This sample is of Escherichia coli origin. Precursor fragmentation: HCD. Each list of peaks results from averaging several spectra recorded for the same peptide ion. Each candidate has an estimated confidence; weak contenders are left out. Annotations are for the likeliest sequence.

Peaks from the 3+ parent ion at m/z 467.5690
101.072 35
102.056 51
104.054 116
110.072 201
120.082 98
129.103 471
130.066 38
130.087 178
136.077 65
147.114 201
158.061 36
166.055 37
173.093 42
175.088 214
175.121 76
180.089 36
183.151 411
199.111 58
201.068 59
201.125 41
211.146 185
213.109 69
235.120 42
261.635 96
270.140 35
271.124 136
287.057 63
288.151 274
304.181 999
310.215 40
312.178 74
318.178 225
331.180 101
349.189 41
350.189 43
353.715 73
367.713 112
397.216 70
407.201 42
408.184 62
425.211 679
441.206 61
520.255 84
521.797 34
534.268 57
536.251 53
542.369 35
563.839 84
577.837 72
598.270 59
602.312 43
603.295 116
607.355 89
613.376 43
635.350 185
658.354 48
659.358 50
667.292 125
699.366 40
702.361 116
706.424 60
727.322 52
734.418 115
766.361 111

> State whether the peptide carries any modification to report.
Yes, it carries oxidation on N9 and oxidation on W10.

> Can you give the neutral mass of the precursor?
Neutral mass = 3 × (m/z − 1.00728) = 1399.685 Da.

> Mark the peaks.
147.114 y1, 349.189 y2, 536.251 y4, 667.292 y5, 766.361 y6, 288.151 b2, 425.211 b3, 213.109 b3++, 261.635 b4++, 635.350 b5, 318.178 b5++, 734.418 b6, 367.713 b6++, 129.103 y1-H2O, 130.087 y1-NH3, 331.180 y2-H2O, 270.140 b2-H2O, 271.124 b2-NH3, 407.201 b3-H2O, 408.184 b3-NH3, 397.216 a3, 607.355 a5, 706.424 a6, 183.151 internal-PL-CO, 211.146 internal-PL, 235.120 internal-HP, 310.215 internal-PLV, 104.054 immonium M, 110.072 immonium H

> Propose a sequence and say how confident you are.
MRHPLVMGN(ox)W(ox)K (0.90); alternatively MRHPLVM(ox)GN(ox)WK (0.10)
The peaks do not settle the modification site.

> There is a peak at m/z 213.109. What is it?
mz=213.109; ion=b3++; description=the first 3 residues (MRH), charge 2+